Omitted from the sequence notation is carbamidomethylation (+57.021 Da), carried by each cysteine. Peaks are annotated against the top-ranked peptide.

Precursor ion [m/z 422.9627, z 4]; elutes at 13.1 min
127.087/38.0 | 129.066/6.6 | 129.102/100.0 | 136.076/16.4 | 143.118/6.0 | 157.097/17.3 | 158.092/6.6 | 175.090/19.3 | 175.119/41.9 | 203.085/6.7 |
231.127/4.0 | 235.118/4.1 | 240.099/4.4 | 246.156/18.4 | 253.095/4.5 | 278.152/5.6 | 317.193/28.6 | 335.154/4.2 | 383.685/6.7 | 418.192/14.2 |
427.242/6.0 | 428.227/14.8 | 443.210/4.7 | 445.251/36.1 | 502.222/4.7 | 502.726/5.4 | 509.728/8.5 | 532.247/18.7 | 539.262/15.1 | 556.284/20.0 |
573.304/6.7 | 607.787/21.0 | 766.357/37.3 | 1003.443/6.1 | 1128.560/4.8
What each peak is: y1+ = 175.12; y2+ = 246.16; y3+ = 317.19; y4+ = 445.25; y5+ = 573.30; b9+ = 1003.44; b9++ = 502.22; b9+++ = 335.15; y1-NH3+ = 158.09; y4-H2O+ = 427.24; y4-NH3+ = 428.23; y5-NH3+ = 556.28; Imm-Y = 136.08; b9++ iso1 = 502.73
ID: KHYSGNMQGLQQAAR, probable, 90%
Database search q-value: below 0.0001 | Protein match: Thiol-disulfide isomerase and thioredoxin (CCNA_00220, A0A0H3C425) | Location: 64-78 | Organism: Caulobacter vibrioides | Measured neutral mass: 1687.822 Da | Order taken from the database: K1-G9

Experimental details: Organism(s): Caulobacter vibrioides. Recorded for this sample: strain: NA1000 derivative; material: cells; extract: anti-FLAG co-immunoprecipitation after formaldehyde crosslinking. The sample was digested using trypsin. Fragmentation was carried out by HCD, with Q Exactive Plus as the instrument.